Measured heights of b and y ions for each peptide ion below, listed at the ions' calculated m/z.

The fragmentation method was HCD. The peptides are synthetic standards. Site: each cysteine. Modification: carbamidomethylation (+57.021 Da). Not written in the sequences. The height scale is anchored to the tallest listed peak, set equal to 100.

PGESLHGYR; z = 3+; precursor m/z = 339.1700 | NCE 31
155.081 10 b2
175.119 41 y1
266.635 64 y4^2+
284.124 10 b3
311.153 1 b6^2+
323.177 9 y5^2+
338.182 11 y2
366.693 18 y6^2+
371.156 11 b4
395.204 100 y3
431.214 4 y7^2+
459.725 22 y8^2+
532.263 71 y4
645.347 13 y5
732.379 25 y6

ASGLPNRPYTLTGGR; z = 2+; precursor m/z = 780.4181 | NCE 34
159.076 8 b2
175.119 39 y1
216.098 25 b3
232.140 4 y2
289.162 9 y3
329.182 12 b4
390.210 12 y4
503.294 7 y5
510.783 4 y9^2+
604.341 11 y6
616.331 24 y11^2+
672.873 6 y12^2+
696.379 18 b7
701.383 12 y13^2+
744.900 5 y14^2+
767.405 7 y7
864.457 100 y8
956.495 5 b9
1057.542 7 b10
1170.627 14 b11
1271.674 6 b12
1328.696 4 b13
1385.717 15 b14

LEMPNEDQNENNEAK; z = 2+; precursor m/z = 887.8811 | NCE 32
147.113 13 y1
218.150 21 y2
243.134 100 b2
347.193 6 y3
374.174 4 b3
461.235 9 y4
575.278 16 y5
652.771 3 y11^2+
701.297 99 y12^2+
704.321 13 y6
714.313 2 b6
766.818 31 y13^2+
818.364 17 y7
946.422 16 y8
957.398 1 b8
1061.449 24 y9
1190.492 16 y10
1304.535 16 y11
1401.588 41 y12
1532.628 5 y13

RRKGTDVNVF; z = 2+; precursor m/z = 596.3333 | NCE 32
166.086 6 y1
265.155 4 y2
357.704 100 b6^2+
407.238 7 b7^2+
464.260 43 b8^2+
513.794 23 b9^2+
813.469 4 b7
879.457 5 y8
927.512 5 b8

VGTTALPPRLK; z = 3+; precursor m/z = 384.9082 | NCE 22
147.113 2 y1
157.097 13 b2
258.145 3 b3
305.705 38 y5^2+
362.247 7 y6^2+
397.766 6 y7^2+
430.230 9 b5
448.290 15 y8^2+
498.814 23 y9^2+
513.351 21 y4
527.324 66 y10^2+
543.314 2 b6
610.404 100 y5
723.488 9 y6
794.525 6 y7
895.572 1 y8

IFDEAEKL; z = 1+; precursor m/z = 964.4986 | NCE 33
260.197 94 y2
261.160 42 b2
376.187 100 b3
389.239 38 y3
460.277 47 y4
505.229 63 b4
576.266 39 b5
589.319 32 y5
704.346 40 y6
705.309 34 b6
833.404 12 b7
851.415 43 y7

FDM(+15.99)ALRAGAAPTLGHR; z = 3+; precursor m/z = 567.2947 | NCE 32
175.119 20 y1
241.645 2 y4^2+
263.103 26 b2
292.169 2 y5^2+
312.178 4 y2
340.696 82 y6^2+
369.199 35 y3
375.684 4 b6^2+
376.214 6 y7^2+
410.138 11 b3
411.202 3 b7^2+
439.713 13 b8^2+
475.232 16 b9^2+
481.175 3 b4
482.283 38 y4
553.812 12 y11^2+
559.277 4 b11^2+
583.331 45 y5
610.355 21 y12^2+
645.873 49 y13^2+
680.384 100 y6
719.391 52 y14^2+
750.360 5 b6
751.421 9 y7
776.904 47 y15^2+
821.397 2 b7
822.458 4 y8
878.419 6 b8
949.456 20 b9
1020.493 34 b10
1218.594 1 b12

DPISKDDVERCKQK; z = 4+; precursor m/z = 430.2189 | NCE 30
147.113 14 y1
213.087 17 b2
271.153 3 b5^2+
275.171 2 y2
316.508 5 y7^3+
326.171 4 b3
328.666 4 b6^2+
354.850 4 y8^3+
360.203 2 y5^2+
393.193 7 y9^3+
413.203 4 b4
424.724 17 y6^2+
435.891 9 y10^3+
464.902 87 y11^3+
474.258 22 y7^2+
502.596 100 y12^3+
531.772 16 y8^2+
534.947 31 y13^3+
578.286 2 b10^2+
589.285 44 y9^2+
653.333 24 y10^2+
656.325 2 b6
696.849 62 y11^2+
753.391 4 y12^2+

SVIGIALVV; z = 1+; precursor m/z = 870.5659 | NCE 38
187.108 70 b2
217.155 12 y2
300.192 28 b3
357.213 100 b4
470.297 21 b5
541.334 18 b6
654.419 1 b7

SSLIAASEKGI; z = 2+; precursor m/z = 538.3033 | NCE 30
132.102 6 y1
175.071 12 b2
189.123 6 y2
288.155 48 b3
317.218 21 y3
394.729 3 y8^2+
401.239 14 b4
446.261 6 y4
533.293 22 y5
543.314 2 b6
604.330 45 y6
675.367 100 y7
788.451 40 y8
901.535 6 y9
944.505 4 b10